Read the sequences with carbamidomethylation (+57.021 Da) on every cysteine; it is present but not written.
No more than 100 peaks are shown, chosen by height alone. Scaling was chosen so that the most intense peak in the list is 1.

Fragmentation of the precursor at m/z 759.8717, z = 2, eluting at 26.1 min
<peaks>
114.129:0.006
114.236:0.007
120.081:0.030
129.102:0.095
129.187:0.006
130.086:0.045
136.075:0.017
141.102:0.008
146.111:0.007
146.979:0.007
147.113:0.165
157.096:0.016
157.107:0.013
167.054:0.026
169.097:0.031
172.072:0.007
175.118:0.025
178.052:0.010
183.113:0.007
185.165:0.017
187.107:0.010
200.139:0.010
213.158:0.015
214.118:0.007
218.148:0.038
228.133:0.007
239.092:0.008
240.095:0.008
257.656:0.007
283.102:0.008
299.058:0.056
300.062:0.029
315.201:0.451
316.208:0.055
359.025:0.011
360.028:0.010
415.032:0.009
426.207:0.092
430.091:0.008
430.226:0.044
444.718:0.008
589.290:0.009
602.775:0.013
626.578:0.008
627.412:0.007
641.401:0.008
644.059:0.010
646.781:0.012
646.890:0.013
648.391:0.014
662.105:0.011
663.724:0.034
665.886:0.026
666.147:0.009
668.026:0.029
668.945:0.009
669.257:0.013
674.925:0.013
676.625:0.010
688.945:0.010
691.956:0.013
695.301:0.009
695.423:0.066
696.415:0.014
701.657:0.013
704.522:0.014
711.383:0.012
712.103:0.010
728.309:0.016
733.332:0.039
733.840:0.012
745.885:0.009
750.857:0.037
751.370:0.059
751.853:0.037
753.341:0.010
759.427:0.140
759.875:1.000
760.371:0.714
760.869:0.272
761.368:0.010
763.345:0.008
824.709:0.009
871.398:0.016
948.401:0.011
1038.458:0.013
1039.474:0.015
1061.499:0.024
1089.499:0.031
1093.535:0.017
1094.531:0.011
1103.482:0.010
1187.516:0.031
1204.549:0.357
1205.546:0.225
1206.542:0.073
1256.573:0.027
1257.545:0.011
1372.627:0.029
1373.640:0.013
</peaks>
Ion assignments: 315.20 -> y3+, 1204.55 -> b11+, 1205.55 -> b11+ iso1, 147.11 -> y1+, 129.10 -> y1-H2O+, 426.21 -> b4+, 1206.54 -> b11+ iso2, 751.37 -> precursor-NH3++, 316.21 -> y3+ iso1, 130.09 -> y1-NH3+, 430.23 -> y4+, 218.15 -> y2+, 750.86 -> precursor-H2O++, 1187.52 -> b11-NH3+, 1089.50 -> b10+, 169.10 -> int PA, 120.08 -> immonium F, 1372.63 -> b13+, 1093.54 -> y10+, 871.40 -> b8+, 1373.64 -> b13+ iso1, 602.78 -> b11++, 711.38 -> b7+, 1094.53 -> y10+ iso1, 200.14 -> y2-H2O+, 141.10 -> int PA-CO
Interpretation: RPGDIATCFADPAK (confident, 99%)
Mods: only the fixed ones | Elemental formula: C65H103N19O21S | Precursor error: -0.5 ppm | Explained intensity: 39% | Backbone bonds with an ion: 7 of 13 | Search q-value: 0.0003 | Protein match: UDP-glucose 4-epimerase (galE, P55180) | Measured neutral mass: 1517.729 Da | Residues the ladder does not order: R1-D4, I5-T7, F9-A10

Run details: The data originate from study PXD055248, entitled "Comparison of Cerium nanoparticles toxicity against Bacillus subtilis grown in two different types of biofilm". The origin of the sample is Bacillus subtilis. Recorded for this sample: strain: NCIB3610. The digestion used trypsin. Measured on Q Exactive.